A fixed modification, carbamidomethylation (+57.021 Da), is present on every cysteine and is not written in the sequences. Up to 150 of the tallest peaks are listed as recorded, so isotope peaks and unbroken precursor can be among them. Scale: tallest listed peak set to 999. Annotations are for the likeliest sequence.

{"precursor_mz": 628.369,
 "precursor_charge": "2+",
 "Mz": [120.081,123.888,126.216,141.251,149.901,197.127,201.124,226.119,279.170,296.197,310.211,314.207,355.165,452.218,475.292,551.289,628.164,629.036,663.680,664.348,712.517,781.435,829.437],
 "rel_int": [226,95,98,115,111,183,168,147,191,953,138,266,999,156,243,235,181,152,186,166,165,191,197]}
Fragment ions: y_2 +LF 279.170, y_4 +PV 475.292, b_2 +IS 201.124, b_3 +I 314.207, b_3-H2O 296.197, int PV 197.127, int PQ 226.119, int PVL 310.211, F immonium 120.081
Candidates, best first:
1. ISIIPQEPVLF: 0.95
2. LSIIPQEPVLF: 0.05
Modifications: none
Formula: C61H98N12O16
Calculated monoisotopic mass: 1254.7224 Da
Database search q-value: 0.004
Peptide ends: one end was not made by the enzyme
Order not shown by the fragments: I1-S2, I4-E7, P8-V9, L10-F11

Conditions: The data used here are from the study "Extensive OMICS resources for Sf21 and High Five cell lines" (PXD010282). Organisms in this study: Spodoptera frugiperda and Trichoplusia ni. Digestion of the proteins employed trypsin. Processing: isotope clusters collapsed and converted to charge 1; other peaks left as measured.